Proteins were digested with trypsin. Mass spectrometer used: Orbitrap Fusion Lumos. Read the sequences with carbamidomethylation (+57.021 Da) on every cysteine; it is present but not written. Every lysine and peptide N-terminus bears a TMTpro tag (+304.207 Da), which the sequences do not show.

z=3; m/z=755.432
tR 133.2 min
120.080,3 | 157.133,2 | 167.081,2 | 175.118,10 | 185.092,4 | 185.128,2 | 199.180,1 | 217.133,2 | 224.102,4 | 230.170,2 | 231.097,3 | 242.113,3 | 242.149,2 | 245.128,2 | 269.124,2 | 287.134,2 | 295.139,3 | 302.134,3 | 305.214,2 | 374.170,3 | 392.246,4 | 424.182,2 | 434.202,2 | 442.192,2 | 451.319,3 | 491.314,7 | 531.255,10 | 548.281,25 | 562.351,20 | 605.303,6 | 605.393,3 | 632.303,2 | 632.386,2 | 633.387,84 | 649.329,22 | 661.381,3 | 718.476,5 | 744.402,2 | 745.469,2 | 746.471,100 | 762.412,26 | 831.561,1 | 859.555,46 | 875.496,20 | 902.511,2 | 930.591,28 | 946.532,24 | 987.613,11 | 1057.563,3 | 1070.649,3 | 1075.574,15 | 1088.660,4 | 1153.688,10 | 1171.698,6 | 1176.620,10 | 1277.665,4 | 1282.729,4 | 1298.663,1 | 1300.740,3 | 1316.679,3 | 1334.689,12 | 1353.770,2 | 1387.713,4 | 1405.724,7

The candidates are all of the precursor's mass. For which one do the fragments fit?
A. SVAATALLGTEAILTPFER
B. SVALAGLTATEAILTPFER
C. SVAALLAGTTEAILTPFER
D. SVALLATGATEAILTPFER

It is C, SVAALLAGTTEAILTPFER.

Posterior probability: 99%
Assignments: imm F at 120.080; AL-CO internal at 157.133; y1 at 175.118; AL internal at 185.128; PF-CO internal at 217.133; TE internal at 231.097; VAA internal at 242.149; PF internal at 245.128; y2-NH3 at 287.134; TEA internal at 302.134; intact tag at 305.214; PFE internal at 374.170; b1 at 392.246; y3-NH3 at 434.202; b2 at 491.314; y4-NH3 at 531.255; y4 at 548.281; b3 at 562.351; a4 at 605.393; y5-NH3 at 632.303; b4 at 633.387; y5 at 649.329; a5 at 718.476; y6-H2O at 744.402; b5 at 746.471; y6 at 762.412; a6 at 831.561; b6 at 859.555; y7 at 875.496; b7 at 930.591; y8 at 946.532; b8 at 987.613; y9-H2O at 1057.563; b9-H2O at 1070.649; y9 at 1075.574; b9 at 1088.660; b10-H2O at 1171.698; y10 at 1176.620; y11 at 1277.665; b11-H2O at 1300.740; y12-H2O at 1316.679; y12 at 1334.689; y13-H2O at 1387.713; y13 at 1405.724